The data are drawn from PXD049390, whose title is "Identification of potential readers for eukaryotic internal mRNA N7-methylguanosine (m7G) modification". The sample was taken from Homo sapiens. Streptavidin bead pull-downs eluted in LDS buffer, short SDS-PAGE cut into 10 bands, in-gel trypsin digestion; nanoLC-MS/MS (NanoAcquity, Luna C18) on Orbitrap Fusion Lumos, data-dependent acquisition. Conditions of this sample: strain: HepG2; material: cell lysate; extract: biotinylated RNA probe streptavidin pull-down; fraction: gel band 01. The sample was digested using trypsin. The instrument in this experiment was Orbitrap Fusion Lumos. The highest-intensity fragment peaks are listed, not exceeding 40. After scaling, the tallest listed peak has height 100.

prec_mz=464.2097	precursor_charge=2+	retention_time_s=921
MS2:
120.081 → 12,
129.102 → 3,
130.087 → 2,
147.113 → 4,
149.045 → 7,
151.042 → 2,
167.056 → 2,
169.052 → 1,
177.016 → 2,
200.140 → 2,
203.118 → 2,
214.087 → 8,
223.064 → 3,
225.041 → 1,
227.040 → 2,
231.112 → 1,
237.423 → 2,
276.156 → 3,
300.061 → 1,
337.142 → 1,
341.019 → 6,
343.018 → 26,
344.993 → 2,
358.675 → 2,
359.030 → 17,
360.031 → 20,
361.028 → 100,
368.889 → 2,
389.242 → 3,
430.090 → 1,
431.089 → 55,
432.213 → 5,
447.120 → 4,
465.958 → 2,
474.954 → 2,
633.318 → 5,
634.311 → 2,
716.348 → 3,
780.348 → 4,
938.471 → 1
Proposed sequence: FM(ox)EDIEK - high
Modifications: oxidation on M2 | Monoisotopic mass: 926.4055 Da | Precursor mass error: -0.7 ppm | Source protein: Endoribonuclease Dicer (DICER1, Q9UPY3) | Precursor neutral mass: 926.405 Da
Annotation: immonium F (120.081) | y5 (633.318) | precursor-CH4SO²⁺ (432.213) | y6 (780.348) | y1 (147.113) | y1-H2O (129.102) | y2 (276.156) | y6-CH4SO (716.348) | y3 (389.242) | y1-NH3 (130.087) | b2-CH4SO (231.112)